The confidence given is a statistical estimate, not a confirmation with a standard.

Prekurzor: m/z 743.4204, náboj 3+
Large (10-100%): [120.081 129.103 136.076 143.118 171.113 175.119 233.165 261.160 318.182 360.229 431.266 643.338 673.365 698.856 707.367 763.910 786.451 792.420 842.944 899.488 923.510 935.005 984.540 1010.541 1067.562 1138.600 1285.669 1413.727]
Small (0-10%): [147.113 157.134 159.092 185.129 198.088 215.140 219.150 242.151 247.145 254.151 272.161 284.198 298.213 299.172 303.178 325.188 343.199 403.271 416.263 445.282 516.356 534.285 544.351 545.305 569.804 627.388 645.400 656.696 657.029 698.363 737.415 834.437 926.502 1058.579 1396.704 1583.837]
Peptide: LFVALTGIQFAGSHLQELQR, very high
Modifications: none; Chemical formula: C102H162N28O28; Calculated monoisotopic mass: 2227.2113 Da; Mass error: +12.6 ppm; Matched intensity: 93%; Bonds covered: 18 of 19; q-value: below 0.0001; Source protein: Very long-chain specific acyl-CoA dehydrogenase, mitochondrial (A0A8R2LU12); Protein's organism: Bombyx mori; Precursor neutral mass: 2227.239 Da
Identified fragments: 120.081 is F immonium | 143.118 is int VA-CO | 157.134 is int AL-CO | 171.113 is int VA | 175.119 is y1 | 185.129 is int AL | 215.140 is int LT | 219.150 is int FV-CO | 233.165 is a2 | 242.151 is int IQ | 247.145 is int FV | 254.151 is int LTG-H2O | 261.160 is b2 | 272.161 is int LTG | 284.198 is int VAL | 299.172 is int GIQ | 303.178 is y2 | 318.182 is int FVA | 343.199 is int ALTG | 360.229 is b3 | 403.271 is a4 | 416.263 is y3 | 431.266 is b4 | 516.356 is a5 | 534.285 is y9++ | 544.351 is b5 | 545.305 is y4 | 569.804 is y10++ | 627.388 is b6-H2O | 643.338 is y11++ | 645.400 is b6 | 656.696 is y18+++ | 657.029 is y18+++ isotope | 673.365 is y5 | 698.363 is y12-H2O++ | 698.856 is y12-NH3++ | 707.367 is y12++ | 737.415 is precursor-H2O+++ | 763.910 is y13++ | 786.451 is y6 | 792.420 is y14++ | 834.437 is y15-NH3++ | 842.944 is y15++ | 899.488 is y16++ | 923.510 is y7 | 935.005 is y17++ | 984.540 is y18++ | 1010.541 is y8 | 1067.562 is y9 | 1138.600 is y10 | 1285.669 is y11 | 1396.704 is y12-NH3 | 1413.727 is y12 | 1583.837 is y14

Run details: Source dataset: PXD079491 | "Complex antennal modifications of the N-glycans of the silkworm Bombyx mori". organism=Bombyx mori. Sample details: extract: HILIC glycopeptide enrichment, trypsin in-solution digest. Cleavage enzyme: trypsin. Instrument: Q Exactive HF; fragmentation: HCD.